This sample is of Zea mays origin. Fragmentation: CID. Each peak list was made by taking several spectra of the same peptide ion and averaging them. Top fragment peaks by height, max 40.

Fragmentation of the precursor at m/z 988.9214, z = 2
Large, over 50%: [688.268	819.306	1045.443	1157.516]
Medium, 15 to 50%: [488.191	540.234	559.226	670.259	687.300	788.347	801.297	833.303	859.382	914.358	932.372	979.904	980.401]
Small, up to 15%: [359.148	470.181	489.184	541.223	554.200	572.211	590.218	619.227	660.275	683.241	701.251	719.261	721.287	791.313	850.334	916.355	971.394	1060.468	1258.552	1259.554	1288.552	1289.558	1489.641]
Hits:
1. EEETTENVGEATFSYDR | confident
Modified residues: none; Calculated monoisotopic mass: 1975.8283 Da; Share of listed intensity explained: 38%; Order not fixed by the main ion series: E1-T5, G9-E10, S14-R17
What each peak is: {"y(4)": 540.234, "y(5)": 687.300, "y(6)": 788.347, "y(7)": 859.382, "y(9)": 1045.443, "y(11)": 1258.552, "b(5)": 590.218, "b(6)": 719.261, "b(7)": 833.303, "b(8)": 932.372, "b(5)-H2O": 572.211, "b(6)-H2O": 701.251, "b(8)-H2O": 914.358, "p-H2O++": 979.904, "p-NH3++": 980.401, "internal GEAT": 359.148, "y(11) isotope": 1259.554}